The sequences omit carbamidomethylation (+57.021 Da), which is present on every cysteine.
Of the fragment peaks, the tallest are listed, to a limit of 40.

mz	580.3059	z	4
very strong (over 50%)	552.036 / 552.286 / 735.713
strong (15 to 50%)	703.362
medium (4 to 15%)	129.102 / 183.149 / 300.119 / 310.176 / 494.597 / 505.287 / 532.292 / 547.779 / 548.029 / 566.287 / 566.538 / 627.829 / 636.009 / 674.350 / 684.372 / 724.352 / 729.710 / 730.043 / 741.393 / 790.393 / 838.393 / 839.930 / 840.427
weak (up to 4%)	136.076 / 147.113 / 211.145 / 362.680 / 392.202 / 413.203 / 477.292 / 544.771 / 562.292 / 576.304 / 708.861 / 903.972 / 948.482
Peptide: IPSDVKVYNLTHLNPSTEYK
Match confidence: very high
PTMs: none; Error: -0.4 ppm; Explained intensity: 84%; Bonds covered: 14 of 19; Neutral mass: 2317.194 Da; Order taken from the database: N9-T11, P15-E18
Fragment annotation: y19⁴⁺ M+1 at 552.286; y19³⁺ at 735.713; y19⁴⁺ at 552.036; y18³⁺ at 703.362; y6 at 724.352; y2 at 310.176; y16³⁺ at 636.009; y13²⁺ at 790.393; y1-H2O at 129.102; y7 at 838.393; y14²⁺ M+1 at 840.427; b12²⁺ at 684.372; y17³⁺ at 674.350; y14²⁺ at 839.930; b14³⁺ at 532.292; internal-PSD at 300.119; a2 at 183.149; Y immonium at 136.076; y6²⁺ at 362.680; y12²⁺ at 708.861; b2 at 211.145; y1 at 147.113; y9²⁺ at 544.771; y15²⁺ at 903.972; b4 at 413.203

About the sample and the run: Dissociation method: HCD. No biological sample was used; the peptides were synthesised.